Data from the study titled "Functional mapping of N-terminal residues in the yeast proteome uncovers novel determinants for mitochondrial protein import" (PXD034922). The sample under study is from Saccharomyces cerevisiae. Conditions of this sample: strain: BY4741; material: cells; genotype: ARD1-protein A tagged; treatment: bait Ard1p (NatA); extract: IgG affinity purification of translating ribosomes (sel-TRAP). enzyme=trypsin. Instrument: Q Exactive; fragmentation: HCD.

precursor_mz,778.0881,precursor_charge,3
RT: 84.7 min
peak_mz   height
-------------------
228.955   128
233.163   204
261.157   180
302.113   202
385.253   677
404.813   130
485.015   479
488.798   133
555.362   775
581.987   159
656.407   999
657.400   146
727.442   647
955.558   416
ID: LFSIGGSTVVTEWDLATGLPLR
Conf.: 90%
Other possibilities: -
Mass error: -2.1 ppm
Explained intensity: 78%
Cleavages seen: 6 of 21
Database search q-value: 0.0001
From protein: U3 small nucleolar RNA-associated protein 4 (UTP4, Q06679)
Protein positions: 114-135
Organism: Saccharomyces cerevisiae
Measured neutral mass: 2331.242 Da
Labelled peaks: 656.407 -> y(6), 555.362 -> y(5), 385.253 -> y(3), 727.442 -> y(7), 955.558 -> y(9), 233.163 -> a(2), 302.113 -> WD internal, 261.157 -> b(2)